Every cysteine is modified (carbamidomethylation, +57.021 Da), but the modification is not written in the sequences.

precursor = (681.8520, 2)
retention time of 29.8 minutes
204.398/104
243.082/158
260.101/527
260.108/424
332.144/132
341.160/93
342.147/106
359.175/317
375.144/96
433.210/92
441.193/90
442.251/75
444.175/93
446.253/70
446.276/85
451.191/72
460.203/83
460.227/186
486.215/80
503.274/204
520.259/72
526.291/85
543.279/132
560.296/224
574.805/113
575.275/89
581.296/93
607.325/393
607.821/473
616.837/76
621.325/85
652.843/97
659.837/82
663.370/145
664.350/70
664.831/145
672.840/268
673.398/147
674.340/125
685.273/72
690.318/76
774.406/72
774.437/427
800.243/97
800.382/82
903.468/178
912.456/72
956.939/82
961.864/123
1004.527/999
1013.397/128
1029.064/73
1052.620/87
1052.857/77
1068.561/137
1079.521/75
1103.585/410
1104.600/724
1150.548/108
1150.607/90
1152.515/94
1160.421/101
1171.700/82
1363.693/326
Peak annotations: {"446.253": "y4", "560.296": "y5", "673.398": "y6", "774.437": "y7", "903.468": "y8", "1004.527": "y9", "1103.585": "y10", "260.108": "b2", "359.175": "b3", "460.227": "b4", "690.318": "b6", "543.279": "y5-NH3", "607.325": "y11-H2O 2+", "607.821": "y11-NH3 2+", "243.082": "b2-NH3", "341.160": "b3-H2O", "342.147": "b3-NH3", "672.840": "p-H2O 2+", "332.144": "internal TET"}
Putative peptide: MQVTETLNEGLK
Confidence: 99%
Elemental formula: C57H99N15O21S; Precursor error: +2.5 ppm; Explained intensity: 48%; Bond coverage: 7 of 11

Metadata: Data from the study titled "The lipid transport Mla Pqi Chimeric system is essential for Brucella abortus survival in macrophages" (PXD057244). The biological source of the sample is Brucella abortus. Conditions of this sample: material: cell lysate; extract: Strep-tag affinity pull-down of MpcA (MagStrep XT beads). Protein cleavage by trypsin. MS used: timsTOF Pro.